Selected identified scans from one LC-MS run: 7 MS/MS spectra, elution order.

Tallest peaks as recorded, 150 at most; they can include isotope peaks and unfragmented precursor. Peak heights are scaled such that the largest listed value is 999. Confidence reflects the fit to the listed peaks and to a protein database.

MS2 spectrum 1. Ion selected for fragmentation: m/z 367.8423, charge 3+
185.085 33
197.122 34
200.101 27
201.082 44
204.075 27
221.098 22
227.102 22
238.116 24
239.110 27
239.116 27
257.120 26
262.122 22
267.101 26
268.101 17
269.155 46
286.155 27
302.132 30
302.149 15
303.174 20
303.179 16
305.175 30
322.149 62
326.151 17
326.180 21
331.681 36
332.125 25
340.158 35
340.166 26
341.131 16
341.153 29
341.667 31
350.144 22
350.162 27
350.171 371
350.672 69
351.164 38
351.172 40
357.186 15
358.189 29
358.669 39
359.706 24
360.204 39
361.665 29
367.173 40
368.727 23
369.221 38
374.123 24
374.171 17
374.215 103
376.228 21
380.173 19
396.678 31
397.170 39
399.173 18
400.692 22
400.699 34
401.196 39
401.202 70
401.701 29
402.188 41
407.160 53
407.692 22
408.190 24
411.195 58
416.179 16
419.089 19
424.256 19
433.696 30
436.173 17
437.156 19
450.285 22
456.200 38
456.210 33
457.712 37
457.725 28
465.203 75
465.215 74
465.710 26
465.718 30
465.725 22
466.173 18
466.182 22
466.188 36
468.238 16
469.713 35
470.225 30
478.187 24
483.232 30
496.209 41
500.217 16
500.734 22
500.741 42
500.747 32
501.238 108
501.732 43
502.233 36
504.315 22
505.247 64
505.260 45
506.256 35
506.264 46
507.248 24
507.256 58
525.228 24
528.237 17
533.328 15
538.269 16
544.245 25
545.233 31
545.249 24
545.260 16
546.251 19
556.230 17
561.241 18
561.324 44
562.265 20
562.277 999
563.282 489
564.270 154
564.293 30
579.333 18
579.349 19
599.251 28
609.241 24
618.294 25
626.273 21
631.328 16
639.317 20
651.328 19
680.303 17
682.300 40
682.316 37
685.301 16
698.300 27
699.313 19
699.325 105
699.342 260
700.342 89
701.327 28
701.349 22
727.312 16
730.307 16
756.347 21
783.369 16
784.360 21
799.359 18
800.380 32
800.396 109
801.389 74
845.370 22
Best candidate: TAETHGMAQR (high)
Share of listed intensity explained: 41%
Backbone bonds with an ion: 8 of 9
Protein: Indolepyruvate oxidoreductase subunit IorB (NEF87_005011, A0ABY6HZF7)
Location: 38-47
Residues whose order the peaks leave open: Q9-R10
Matched peaks: y2-NH3 at 286.155, b3 at 302.132, y2 at 303.174, y6^2+ at 350.171, y6^2+ isotope at 350.672, y6^2+ 2nd isotope at 351.172, y3-NH3 at 357.186, y3 at 374.215, y7^2+ at 400.692, y8-H2O^2+ at 456.210, y8^2+ at 465.215, y8^2+ isotope at 465.718, y9^2+ at 500.734, y4 at 505.260, y5 at 562.277, y5 isotope at 563.282, y6-NH3 at 682.316, y6 at 699.342, y6 isotope at 700.342, y6 2nd isotope at 701.349, y7-NH3 at 783.369, y7 at 800.380

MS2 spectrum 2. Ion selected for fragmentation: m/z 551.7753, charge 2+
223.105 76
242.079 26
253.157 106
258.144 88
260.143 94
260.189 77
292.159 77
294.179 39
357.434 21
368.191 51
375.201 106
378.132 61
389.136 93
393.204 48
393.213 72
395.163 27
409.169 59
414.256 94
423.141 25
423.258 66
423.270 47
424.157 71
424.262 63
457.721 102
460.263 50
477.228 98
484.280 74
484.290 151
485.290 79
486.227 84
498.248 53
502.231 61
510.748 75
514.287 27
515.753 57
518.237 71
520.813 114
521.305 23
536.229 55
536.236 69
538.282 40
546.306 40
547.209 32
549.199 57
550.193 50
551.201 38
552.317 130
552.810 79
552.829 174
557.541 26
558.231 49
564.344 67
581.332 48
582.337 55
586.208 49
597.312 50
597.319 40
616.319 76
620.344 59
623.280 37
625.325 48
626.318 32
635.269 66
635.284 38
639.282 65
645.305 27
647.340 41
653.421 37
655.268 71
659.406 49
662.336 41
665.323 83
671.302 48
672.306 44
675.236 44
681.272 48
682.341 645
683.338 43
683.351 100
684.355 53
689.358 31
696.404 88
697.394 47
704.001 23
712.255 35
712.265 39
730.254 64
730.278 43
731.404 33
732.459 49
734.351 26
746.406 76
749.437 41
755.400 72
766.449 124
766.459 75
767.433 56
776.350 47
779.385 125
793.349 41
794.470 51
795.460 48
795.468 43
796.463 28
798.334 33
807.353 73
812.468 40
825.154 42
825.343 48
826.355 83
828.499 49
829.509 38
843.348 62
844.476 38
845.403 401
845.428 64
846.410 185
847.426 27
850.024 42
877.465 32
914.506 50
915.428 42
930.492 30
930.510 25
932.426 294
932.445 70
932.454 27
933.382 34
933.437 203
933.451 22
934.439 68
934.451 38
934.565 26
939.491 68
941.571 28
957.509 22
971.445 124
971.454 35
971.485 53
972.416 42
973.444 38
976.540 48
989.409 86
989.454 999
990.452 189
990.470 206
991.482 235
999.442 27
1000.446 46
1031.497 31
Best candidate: LGSYGSDYIK (high)
Share of listed intensity explained: 30%
Backbone bonds with an ion: 8 of 9
Residues whose order the peaks leave open: I9-K10
Matched peaks: b3 at 258.144, y3 at 423.258, y8-H2O^2+ at 457.721, y9-H2O^2+ at 486.227, y4 at 538.282, y5 at 625.325, y6-NH3 at 665.323, y6 at 682.341, y6 isotope at 683.351, y6 2nd isotope at 684.355, b8-H2O at 825.343, b8 at 843.348, y7 at 845.403, y7 isotope at 846.410, y8 at 932.445, y9-H2O at 971.445, y9-NH3 at 972.416, y9 at 989.454, y9 isotope at 990.452

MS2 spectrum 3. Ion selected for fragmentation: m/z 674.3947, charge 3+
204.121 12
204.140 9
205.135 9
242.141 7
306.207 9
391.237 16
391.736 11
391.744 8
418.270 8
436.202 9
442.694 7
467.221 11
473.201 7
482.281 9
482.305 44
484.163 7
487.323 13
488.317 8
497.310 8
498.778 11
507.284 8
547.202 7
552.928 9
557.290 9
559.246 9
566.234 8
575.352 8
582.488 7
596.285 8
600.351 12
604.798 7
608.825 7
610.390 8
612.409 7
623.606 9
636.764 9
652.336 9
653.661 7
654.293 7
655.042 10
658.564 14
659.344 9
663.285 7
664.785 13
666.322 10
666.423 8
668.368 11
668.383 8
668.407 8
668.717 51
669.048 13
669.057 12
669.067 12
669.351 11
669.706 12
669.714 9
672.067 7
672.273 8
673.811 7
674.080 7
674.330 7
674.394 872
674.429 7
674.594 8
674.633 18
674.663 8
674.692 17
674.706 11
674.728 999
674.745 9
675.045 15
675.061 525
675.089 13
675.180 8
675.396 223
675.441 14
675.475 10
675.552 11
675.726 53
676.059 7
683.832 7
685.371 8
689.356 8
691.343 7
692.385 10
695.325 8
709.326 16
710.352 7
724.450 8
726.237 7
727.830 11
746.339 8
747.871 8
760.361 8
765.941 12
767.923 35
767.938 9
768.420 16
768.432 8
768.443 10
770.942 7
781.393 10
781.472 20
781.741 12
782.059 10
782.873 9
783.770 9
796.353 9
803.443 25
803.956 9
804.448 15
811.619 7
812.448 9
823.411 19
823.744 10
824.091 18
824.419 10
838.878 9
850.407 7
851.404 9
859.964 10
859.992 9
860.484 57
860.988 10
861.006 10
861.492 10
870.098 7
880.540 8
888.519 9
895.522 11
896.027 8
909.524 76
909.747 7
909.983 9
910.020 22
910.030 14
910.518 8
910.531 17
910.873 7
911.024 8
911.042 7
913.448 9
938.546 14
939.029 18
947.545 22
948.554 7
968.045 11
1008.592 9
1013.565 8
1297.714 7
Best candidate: RQVLLNGVQPSRADALVGK (high)
Share of listed intensity explained: 32%
Backbone bonds with an ion: 10 of 18
Protein: Complement C3 (C3, Q2UVX4)
Location: 303-321
Residues whose order the peaks leave open: R1-L4, P10-D14, G18-K19
Matched peaks: b7^2+ at 391.237, b7^2+ isotope at 391.736, y5 at 487.323, b4 at 497.310, y10-NH3^2+ at 498.778, y10^2+ at 507.284, b5 at 610.390, precursor-H2O^3+ at 668.383, precursor-NH3^3+ at 668.717, precursor-NH3^3+ isotope at 669.048, precursor-NH3^3+ isotope at 669.057, precursor^3+ at 674.394, b6 at 724.450, b14^2+ at 767.923, b14^2+ isotope at 768.420, b7 at 781.472, b15^2+ at 803.443, y8-NH3 at 812.448, b16^2+ at 859.992, y17-NH3^2+ at 860.484, y17-NH3^2+ isotope at 860.988, y17-NH3^2+ 2nd isotope at 861.492, b8 at 880.540, b17^2+ at 909.524, b17^2+ isotope at 910.020, b17^2+ 2nd isotope at 910.518, b17^2+ 3rd isotope at 911.024, b9 at 1008.592, y10 at 1013.565, y13 at 1297.714

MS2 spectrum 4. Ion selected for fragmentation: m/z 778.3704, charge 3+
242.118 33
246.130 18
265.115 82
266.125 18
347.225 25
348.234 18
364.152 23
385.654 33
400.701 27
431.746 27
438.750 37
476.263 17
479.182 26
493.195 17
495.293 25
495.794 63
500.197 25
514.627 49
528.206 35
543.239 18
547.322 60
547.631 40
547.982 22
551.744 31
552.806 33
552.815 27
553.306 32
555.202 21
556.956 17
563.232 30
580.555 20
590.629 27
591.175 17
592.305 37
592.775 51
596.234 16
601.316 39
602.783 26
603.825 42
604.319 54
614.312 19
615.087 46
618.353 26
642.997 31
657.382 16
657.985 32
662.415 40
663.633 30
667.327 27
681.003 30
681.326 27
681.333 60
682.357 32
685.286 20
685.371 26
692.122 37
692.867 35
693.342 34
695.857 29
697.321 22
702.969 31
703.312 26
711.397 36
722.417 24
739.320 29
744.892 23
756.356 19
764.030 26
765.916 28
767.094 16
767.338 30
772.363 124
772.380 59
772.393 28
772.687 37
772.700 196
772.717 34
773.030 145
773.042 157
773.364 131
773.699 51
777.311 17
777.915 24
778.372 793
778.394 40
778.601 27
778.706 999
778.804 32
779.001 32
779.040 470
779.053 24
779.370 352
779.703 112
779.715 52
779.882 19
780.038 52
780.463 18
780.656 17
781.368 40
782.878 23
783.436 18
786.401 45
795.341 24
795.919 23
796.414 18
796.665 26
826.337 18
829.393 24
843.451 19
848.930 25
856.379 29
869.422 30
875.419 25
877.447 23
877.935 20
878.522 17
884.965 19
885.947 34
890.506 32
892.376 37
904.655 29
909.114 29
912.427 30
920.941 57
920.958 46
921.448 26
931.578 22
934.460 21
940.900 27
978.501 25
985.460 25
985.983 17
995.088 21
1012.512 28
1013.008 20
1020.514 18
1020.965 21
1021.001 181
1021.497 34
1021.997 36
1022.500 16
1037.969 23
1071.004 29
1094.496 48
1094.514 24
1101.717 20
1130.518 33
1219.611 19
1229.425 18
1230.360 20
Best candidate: EYAESYENKDDIPRFESIK (high)
Share of listed intensity explained: 53%
Backbone bonds with an ion: 11 of 18
Protein: Elongation factor 2 (NEF87_001175, A0ABY6HN09)
Location: 382-400
Residues whose order the peaks leave open: E1-Y2, E7-K9, P13-F15, S17-K19
Matched peaks: a2 at 265.115, y3 at 347.225, b3 at 364.152, y7^2+ at 438.750, y4 at 476.263, b4 at 493.195, y8^2+ at 495.293, y9^2+ at 552.806, y9^2+ isotope at 553.306, y10-H2O^2+ at 601.316, y17^3+ at 681.003, y17^3+ isotope at 681.333, precursor-H2O^3+ at 772.363, precursor-NH3^3+ at 772.700, precursor-NH3^3+ isotope at 773.030, precursor-NH3^3+ 2nd isotope at 773.364, precursor-NH3^3+ 3rd isotope at 773.699, precursor^3+ at 778.372, precursor^3+ isotope at 778.706, precursor^3+ 2nd isotope at 779.040, precursor^3+ 3rd isotope at 779.370, y13^2+ at 795.919, y13^2+ isotope at 796.414, y14^2+ at 877.447, y15-NH3^2+ at 912.427, y15^2+ at 920.958, y16^2+ at 985.460, y17^2+ at 1021.001, y17^2+ isotope at 1021.497, y17^2+ 2nd isotope at 1021.997, y17^2+ 3rd isotope at 1022.500, y10 at 1219.611

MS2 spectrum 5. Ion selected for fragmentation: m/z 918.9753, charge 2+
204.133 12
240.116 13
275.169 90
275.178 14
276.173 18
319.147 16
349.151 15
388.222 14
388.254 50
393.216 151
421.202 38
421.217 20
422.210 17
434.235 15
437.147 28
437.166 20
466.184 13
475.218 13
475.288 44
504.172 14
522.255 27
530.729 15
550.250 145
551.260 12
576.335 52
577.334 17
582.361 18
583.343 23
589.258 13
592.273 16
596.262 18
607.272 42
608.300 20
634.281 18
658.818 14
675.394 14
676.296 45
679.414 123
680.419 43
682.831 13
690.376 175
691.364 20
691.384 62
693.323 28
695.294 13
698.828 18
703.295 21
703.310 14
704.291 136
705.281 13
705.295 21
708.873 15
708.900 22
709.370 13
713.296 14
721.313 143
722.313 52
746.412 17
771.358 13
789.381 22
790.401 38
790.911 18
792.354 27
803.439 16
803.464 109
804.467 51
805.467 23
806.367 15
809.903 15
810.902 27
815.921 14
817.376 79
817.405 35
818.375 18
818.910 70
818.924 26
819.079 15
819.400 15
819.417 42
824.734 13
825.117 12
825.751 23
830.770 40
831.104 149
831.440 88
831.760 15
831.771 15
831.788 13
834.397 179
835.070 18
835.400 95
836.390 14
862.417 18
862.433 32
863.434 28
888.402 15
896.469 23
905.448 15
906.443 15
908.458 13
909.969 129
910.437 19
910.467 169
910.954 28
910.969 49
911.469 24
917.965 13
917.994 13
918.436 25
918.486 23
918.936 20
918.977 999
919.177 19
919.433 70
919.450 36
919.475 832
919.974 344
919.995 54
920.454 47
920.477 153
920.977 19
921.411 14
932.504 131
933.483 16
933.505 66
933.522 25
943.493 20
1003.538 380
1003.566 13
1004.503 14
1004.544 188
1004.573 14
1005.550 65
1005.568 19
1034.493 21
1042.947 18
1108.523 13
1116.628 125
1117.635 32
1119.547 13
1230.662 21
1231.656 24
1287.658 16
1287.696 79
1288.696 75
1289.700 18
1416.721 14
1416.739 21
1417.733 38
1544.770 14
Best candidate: ISGYEGNIAELNTSIAGK (high)
Share of listed intensity explained: 46%
Backbone bonds with an ion: 16 of 17
Protein: Chromosome partition protein Smc (NEF87_004941, A0ABY6HYP9)
Location: 58-75
Residues whose order the peaks leave open: G17-K18
Matched peaks: y2 at 204.133, y3 at 275.169, y3 isotope at 276.173, y4 at 388.254, a4 at 393.216, b4 at 421.202, b4 isotope at 422.210, internal SGYE at 437.166, y5 at 475.288, a5 at 522.255, b5 at 550.250, y6 at 576.335, y6 isotope at 577.334, b6-H2O at 589.258, b6 at 607.272, y7 at 690.376, y7 isotope at 691.384, a7 at 693.323, b7-H2O at 703.310, b7-NH3 at 704.291, b7-NH3 isotope at 705.295, y14^2+ at 708.873, y14^2+ isotope at 709.370, b7 at 721.313, b7 isotope at 722.313, y15^2+ at 790.401, y8 at 803.464, y8 isotope at 804.467, y8 2nd isotope at 805.467, y16-H2O^2+ at 809.903, b8-NH3 at 817.376, b8-NH3 isotope at 818.375, y16^2+ at 818.910, b8 at 834.397, b8 isotope at 835.400, y17^2+ at 862.433, b9-NH3 at 888.402, b9 at 905.448, precursor-H2O^2+ at 909.969, precursor-NH3^2+ at 910.467, precursor-NH3^2+ isotope at 910.969, precursor-NH3^2+ 2nd isotope at 911.469, y9 at 932.504, y9 isotope at 933.505, y10 at 1003.538, y10 isotope at 1004.544, y10 2nd isotope at 1005.550, b10 at 1034.493, y11 at 1116.628, y11 isotope at 1117.635, y12 at 1230.662, y12 isotope at 1231.656, y13 at 1287.696, y13 isotope at 1288.696, y13 2nd isotope at 1289.700, y14 at 1416.739, b15-H2O at 1544.770
Probably mixed in: LIEAGVYTNPVPPPAAVK (2+), giving y6 at 582.361, b6 at 583.343, y7 at 679.414, b7 at 746.412

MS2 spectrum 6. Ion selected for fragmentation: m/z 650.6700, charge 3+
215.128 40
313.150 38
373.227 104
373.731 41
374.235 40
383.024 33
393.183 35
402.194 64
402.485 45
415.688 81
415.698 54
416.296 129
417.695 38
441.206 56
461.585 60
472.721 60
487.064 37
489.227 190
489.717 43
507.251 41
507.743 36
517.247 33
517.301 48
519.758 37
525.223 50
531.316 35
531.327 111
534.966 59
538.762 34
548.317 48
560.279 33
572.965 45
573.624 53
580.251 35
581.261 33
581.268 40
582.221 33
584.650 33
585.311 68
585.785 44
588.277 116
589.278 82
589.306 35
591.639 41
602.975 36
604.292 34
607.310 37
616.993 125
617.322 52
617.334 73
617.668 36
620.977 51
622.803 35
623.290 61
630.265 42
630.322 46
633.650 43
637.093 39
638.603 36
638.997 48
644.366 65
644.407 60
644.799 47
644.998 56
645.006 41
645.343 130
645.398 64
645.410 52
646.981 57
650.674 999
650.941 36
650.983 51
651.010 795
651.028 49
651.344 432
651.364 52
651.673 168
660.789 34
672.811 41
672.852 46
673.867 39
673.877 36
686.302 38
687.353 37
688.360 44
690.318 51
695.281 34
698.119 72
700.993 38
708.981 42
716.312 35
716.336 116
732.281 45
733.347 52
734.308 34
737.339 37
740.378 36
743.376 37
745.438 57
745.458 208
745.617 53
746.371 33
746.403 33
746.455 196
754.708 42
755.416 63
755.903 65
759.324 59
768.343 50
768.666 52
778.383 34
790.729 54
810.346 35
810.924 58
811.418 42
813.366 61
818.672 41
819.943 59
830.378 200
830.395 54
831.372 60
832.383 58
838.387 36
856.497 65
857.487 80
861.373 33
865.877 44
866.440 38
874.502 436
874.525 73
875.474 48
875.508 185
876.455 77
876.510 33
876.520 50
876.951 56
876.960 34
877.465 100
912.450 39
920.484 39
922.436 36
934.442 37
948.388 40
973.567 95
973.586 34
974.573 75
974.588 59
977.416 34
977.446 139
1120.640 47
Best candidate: TPNQFQNFVETLDLRK (fairly high)
Share of listed intensity explained: 49%
Backbone bonds with an ion: 13 of 15
Protein: Nudix hydrolase domain-containing protein (NEF87_001236, A0ABY6HN56)
Location: 149-164
Residues whose order the peaks leave open: L14-K16
Matched peaks: b3 at 313.150, y6^2+ at 373.227, y6^2+ isotope at 373.731, y6^2+ 2nd isotope at 374.235, y3 at 416.296, b4 at 441.206, y4 at 531.327, a5 at 560.279, b5 at 588.277, b5 isotope at 589.278, y15^3+ at 616.993, y15^3+ isotope at 617.322, y5 at 644.407, precursor-NH3^3+ at 644.998, precursor^3+ at 650.674, precursor^3+ isotope at 651.010, precursor^3+ 2nd isotope at 651.344, precursor^3+ 3rd isotope at 651.673, b6 at 716.336, y6 at 745.458, y12-H2O^2+ at 746.403, y12^2+ at 755.416, y13-NH3^2+ at 810.924, b7 at 830.378, y7-H2O at 856.497, y7-NH3 at 857.487, y7 at 874.502, y7 isotope at 875.508, y14^2+ at 876.455, y7 2nd isotope at 876.510, y14^2+ isotope at 876.951, y8 at 973.567, y8 isotope at 974.573, b8 at 977.446, y9 at 1120.640

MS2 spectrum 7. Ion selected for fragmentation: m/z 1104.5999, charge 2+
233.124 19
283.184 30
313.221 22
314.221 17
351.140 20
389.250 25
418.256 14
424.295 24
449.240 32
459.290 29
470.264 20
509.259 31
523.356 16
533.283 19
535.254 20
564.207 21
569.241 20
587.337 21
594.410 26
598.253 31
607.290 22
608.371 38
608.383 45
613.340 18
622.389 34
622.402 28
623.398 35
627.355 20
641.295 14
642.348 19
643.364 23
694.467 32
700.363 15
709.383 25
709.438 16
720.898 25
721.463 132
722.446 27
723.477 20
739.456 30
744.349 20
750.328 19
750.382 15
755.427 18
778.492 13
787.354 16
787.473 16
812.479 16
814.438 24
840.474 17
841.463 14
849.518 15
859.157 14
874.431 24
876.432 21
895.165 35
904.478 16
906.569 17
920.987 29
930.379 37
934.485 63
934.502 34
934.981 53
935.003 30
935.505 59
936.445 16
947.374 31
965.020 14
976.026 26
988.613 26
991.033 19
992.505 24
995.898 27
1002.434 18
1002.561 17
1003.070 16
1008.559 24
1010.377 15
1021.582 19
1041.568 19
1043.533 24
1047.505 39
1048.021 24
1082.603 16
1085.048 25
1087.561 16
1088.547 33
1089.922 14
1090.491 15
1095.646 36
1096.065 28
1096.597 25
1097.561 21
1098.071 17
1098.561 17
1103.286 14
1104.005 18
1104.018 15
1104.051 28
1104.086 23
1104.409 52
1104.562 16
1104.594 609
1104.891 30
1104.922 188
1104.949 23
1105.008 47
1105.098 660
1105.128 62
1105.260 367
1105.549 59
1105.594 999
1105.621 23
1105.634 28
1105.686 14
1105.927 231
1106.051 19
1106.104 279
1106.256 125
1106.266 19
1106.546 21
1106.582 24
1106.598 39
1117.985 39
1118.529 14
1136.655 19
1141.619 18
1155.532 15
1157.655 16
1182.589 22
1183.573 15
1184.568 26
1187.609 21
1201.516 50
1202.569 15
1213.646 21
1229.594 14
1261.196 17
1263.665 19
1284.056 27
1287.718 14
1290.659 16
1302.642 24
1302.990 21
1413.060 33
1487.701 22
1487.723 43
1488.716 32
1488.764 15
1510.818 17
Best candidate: GIGLPAIVGAGDLEIDEEAGIAK (fairly high)
Share of listed intensity explained: 17%
Backbone bonds with an ion: 9 of 22
Protein: pyruvate, phosphate dikinase (NEF87_001511, A0ABY6HRP1)
Location: 464-486
Residues whose order the peaks leave open: G1-G3, P5-I7, L13-E18, A19-K23
Matched peaks: y3-H2O at 313.221, y5 at 459.290, b7 at 622.389, y7-NH3 at 700.363, b8 at 721.463, b9 at 778.492, b10 at 849.518, y19^2+ at 934.485, y19^2+ isotope at 934.981, y20^2+ at 991.033, b12 at 1021.582, precursor-NH3^2+ at 1096.065, precursor^2+ at 1104.594, y11 at 1187.609, y12 at 1302.642, y15 at 1487.723, y15 isotope at 1488.716

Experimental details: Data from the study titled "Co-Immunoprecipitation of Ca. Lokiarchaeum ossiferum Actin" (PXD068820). Organism of origin: Candidatus Lokiarchaeum ossiferum. Mild formaldehyde crosslinking, detergent lysis, anti-Lokiactin or IgG magnetic-bead IP; on-bead LysC/trypsin digestion, C18 StageTips; nanoLC (Aurora C18, 60 min gradient) on timsTOF HT in DDA-PASEF mode; FragPipe label-free quantification. Recorded for this sample: material: formaldehyde-crosslinked cell lysate; treatment: IgG beads (control); extract: immunoprecipitation, on-bead digest. Proteins were proteolysed with trypsin. What were the spectra measured on? timsTOF HT.